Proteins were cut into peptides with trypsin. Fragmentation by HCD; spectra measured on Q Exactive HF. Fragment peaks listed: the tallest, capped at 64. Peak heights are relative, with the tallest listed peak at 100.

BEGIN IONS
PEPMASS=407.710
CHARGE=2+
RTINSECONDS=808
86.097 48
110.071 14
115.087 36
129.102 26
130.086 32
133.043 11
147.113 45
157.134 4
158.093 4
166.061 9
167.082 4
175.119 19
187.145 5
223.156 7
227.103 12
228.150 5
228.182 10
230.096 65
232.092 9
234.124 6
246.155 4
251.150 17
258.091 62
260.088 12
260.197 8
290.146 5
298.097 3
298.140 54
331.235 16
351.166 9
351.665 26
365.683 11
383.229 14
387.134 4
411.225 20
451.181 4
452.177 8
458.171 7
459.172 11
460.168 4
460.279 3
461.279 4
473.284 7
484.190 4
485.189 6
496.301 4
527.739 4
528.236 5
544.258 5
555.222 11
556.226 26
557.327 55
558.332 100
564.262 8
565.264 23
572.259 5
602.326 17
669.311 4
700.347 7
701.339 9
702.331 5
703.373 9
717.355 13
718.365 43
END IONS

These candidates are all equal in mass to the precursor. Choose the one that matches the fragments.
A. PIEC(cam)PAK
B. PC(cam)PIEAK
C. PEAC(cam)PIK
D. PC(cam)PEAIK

D, i.e. PC(cam)PEAIK. Match counts for b and y ions: 2 for A, 5 for B, 7 for C and 9 for D.

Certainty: 99%
Peak identities:
86.10: Imm-L/I
129.10: y1-18
130.09: y1-17
133.04: Imm-C(cam)
147.11: y1
230.10: a2
258.09: b2
260.20: y2
298.14: internal PEA
331.24: y3
387.13: internal C(cam)PE
411.23: internal PEAI
458.17: internal C(cam)PEA
460.28: y4
484.19: b4
555.22: b5
557.33: y5
717.36: y6